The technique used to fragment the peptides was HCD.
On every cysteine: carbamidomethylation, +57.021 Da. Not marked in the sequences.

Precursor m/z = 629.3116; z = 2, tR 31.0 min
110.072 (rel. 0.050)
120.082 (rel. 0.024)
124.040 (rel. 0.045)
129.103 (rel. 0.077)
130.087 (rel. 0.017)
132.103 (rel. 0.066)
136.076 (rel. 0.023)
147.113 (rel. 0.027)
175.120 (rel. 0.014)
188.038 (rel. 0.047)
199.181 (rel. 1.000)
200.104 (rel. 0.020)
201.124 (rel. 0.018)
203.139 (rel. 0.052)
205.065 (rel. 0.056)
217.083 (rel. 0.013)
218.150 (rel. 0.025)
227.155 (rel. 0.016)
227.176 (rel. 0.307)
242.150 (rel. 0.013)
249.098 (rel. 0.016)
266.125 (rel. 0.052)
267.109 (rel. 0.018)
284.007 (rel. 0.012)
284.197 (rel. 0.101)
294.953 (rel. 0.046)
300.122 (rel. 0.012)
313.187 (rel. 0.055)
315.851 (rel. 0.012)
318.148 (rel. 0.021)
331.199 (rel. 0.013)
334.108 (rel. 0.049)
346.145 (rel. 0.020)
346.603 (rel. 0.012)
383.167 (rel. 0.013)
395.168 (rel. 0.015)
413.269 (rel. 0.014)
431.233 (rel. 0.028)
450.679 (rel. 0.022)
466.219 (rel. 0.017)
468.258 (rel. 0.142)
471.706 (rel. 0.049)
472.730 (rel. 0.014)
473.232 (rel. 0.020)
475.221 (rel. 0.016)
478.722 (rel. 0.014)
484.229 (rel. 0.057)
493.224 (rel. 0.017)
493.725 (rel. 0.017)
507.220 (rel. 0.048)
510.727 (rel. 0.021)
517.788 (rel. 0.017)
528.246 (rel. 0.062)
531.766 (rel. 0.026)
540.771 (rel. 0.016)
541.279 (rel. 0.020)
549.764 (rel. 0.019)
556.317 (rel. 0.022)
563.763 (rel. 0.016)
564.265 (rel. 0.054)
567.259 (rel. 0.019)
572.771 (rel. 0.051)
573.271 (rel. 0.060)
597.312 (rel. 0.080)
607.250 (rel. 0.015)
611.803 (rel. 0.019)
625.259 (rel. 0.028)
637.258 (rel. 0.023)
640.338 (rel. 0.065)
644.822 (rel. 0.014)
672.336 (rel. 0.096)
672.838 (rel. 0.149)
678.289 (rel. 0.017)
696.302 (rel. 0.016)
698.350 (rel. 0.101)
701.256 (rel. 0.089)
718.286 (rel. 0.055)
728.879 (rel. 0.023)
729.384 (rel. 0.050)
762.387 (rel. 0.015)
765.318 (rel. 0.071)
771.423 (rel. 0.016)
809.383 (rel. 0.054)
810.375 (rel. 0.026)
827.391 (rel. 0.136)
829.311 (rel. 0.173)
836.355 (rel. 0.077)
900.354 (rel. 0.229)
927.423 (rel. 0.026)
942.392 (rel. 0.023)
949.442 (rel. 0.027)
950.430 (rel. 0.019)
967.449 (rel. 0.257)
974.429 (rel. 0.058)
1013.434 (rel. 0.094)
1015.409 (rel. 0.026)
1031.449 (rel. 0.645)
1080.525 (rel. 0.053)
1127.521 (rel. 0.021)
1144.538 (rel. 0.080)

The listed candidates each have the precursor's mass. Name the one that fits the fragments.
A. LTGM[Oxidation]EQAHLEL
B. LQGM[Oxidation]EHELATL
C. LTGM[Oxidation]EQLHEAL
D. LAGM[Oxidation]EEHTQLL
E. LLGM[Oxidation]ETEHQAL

Choice E (LLGM[Oxidation]ETEHQAL).

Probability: 0.99
Interpreted peaks: 110.072 imm H | 132.103 y(1) | 199.181 a(2) | 200.104 QA internal | 203.139 y(2) | 205.065 GM[Oxidation] internal | 227.176 b(2) | 249.098 EH-H2O internal | 266.125 HQ internal | 267.109 EH internal | 284.197 b(3) | 313.187 y(3)-H2O | 318.148 LGM[Oxidation] internal | 331.199 y(3) | 334.108 GM[Oxidation]E internal | 395.168 EHQ internal | 431.233 b(4) | 468.258 y(4) | 507.220 y(9)-H2O(2+) | 528.246 b(9)(2+) | 540.771 y(10)-CH4SO(2+) | 563.763 b(10)(2+) | 572.771 y(10)(2+) | 573.271 y(10)(2+) M+1 | 597.312 precursor-CH4SO(2+) | 698.350 y(6) | 809.383 y(7)-H2O | 827.391 y(7) | 927.423 b(8) | 967.449 y(9)-CH4SO | 974.429 y(8) | 1013.434 y(9)-H2O | 1031.449 y(9) | 1144.538 y(10)